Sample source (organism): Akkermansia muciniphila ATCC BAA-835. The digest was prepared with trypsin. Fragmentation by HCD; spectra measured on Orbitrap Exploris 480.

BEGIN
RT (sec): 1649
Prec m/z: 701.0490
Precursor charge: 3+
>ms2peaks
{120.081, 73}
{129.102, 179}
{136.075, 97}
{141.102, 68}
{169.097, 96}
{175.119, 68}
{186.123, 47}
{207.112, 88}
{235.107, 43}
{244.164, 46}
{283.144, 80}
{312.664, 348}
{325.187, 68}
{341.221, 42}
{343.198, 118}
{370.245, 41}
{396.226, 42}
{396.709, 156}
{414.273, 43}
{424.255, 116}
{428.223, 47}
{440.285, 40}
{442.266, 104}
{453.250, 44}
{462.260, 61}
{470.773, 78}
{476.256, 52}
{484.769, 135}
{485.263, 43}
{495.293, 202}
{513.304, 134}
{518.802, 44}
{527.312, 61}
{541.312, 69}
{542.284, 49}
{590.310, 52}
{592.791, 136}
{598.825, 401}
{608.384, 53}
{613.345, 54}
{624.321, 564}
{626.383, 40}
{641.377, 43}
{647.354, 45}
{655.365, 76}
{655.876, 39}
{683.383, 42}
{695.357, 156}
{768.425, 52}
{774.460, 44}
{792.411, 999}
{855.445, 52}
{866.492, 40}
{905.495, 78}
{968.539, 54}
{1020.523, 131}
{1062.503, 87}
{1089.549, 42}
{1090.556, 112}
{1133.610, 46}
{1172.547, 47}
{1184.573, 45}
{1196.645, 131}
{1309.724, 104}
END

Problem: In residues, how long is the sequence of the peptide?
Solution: The peptide is 19 residues long.

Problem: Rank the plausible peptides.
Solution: SFKHLNQLLDLPAPGGTHR
Certainty: 0.99

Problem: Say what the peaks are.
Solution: 792.411 -> y8; 624.321 -> y6; 598.825 -> b10 2+; 312.664 -> y6 2+; 695.357 -> y7; 396.709 -> y8 2+; 484.769 -> b8 2+; 1020.523 -> y10; 1196.645 -> b10; 1309.724 -> b11; 169.097 -> internal PA; 905.495 -> y9; 655.365 -> b11 2+; 120.081 -> immonium F; 541.312 -> b9 2+; 141.102 -> internal PA-CO; 175.119 -> y1; 613.345 -> b5; 968.539 -> b8; 590.310 -> b10-NH3 2+; 476.256 -> b8-NH3 2+; 855.445 -> b7; 428.223 -> b7 2+; 1133.610 -> y11; 453.250 -> y9 2+; 235.107 -> b2

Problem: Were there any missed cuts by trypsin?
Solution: 1 (after K3).

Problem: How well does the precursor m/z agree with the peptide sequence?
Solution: Referenced to the computed m/z of 701.0482, the error is +1.1 ppm.

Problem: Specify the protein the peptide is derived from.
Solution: Trypsin-like protein serine protease typically periplasmic contain C-terminal PDZ domain-like protein (Amuc_0670, B2UPX2), residues 473 to 491.